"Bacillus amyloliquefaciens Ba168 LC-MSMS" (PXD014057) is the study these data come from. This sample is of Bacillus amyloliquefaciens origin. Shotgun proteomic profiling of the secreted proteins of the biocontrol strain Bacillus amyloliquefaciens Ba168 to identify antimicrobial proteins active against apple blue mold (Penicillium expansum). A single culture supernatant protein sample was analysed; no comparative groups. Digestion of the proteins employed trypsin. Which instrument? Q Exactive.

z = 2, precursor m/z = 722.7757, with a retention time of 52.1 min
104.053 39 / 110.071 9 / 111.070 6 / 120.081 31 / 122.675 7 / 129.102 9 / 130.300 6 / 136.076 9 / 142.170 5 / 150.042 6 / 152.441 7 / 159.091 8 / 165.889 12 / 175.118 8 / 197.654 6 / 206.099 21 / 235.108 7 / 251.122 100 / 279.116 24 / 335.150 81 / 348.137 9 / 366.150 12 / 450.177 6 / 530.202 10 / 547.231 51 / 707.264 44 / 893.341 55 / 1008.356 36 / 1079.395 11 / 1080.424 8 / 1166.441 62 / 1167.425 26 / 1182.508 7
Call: MFSADWC[Carbamidomethyl]PDC[Carbamidomethyl]R
Conf.: 99%
Modified residues: carbamidomethylation on C7 and carbamidomethylation on C10
Chemical formula: C60H85N17O19S3
Error: -0.1 ppm
Bonds covered: 9 of 10
Cleavage: one end was not made by the enzyme
Stretches of unproven order: M1-F2
Assignments:
251.122 a2
335.150 y2
1166.441 y9
893.341 y6
547.231 y4
707.264 y5
104.053 Imm-M
1008.356 y7
120.081 Imm-F
279.116 b2
366.150 b3
1079.395 y8
530.202 y4-NH3
348.137 b3-H2O
175.118 y1
159.091 Imm-W
235.108 int(FS)
450.177 y3